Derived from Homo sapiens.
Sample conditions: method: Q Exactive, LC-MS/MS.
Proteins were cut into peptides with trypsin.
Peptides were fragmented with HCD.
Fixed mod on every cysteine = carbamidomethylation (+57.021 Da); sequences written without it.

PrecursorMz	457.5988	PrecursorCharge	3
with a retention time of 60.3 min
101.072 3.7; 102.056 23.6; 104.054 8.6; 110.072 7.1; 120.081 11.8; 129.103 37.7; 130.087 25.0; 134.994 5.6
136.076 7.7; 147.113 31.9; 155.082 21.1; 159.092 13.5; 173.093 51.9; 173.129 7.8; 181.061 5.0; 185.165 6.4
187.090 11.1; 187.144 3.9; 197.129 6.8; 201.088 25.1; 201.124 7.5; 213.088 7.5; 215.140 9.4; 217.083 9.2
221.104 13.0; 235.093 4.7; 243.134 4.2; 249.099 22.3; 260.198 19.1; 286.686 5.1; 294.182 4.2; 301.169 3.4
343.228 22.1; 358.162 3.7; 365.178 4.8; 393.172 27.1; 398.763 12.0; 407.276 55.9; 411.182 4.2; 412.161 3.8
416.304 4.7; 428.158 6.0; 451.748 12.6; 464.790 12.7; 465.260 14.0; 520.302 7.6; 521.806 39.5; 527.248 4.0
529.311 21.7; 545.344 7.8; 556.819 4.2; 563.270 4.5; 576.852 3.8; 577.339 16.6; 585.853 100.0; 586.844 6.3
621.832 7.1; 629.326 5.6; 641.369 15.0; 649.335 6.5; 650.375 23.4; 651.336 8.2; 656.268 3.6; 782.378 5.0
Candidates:
1) AELEDLRQRLK | 99%
Modified residues: none | Formula: C58H103N19O19 | Matched intensity: 56% | Bonds covered: 7 of 10 | From protein: E3 ubiquitin-protein ligase BRE1A (RNF20, Q5VTR2) | Protein's organism: Homo sapiens | Residues whose order the peaks leave open: L6-R9
Assigned peaks:
101.072,Q immonium
102.056,E immonium
129.103,y1-H2O+
130.087,y1-NH3+
147.113,y1+
173.093,a2+
201.088,b2+
215.140,internal EL-CO
243.134,internal EL
260.198,y2+
358.162,internal LED
398.763,y6-NH3++
407.276,y6++
464.790,y7++
520.302,y8-H2O++
529.311,y8++
576.852,y9-H2O++
577.339,y9-NH3++
585.853,y9++
641.369,y10-H2O++
650.375,y10++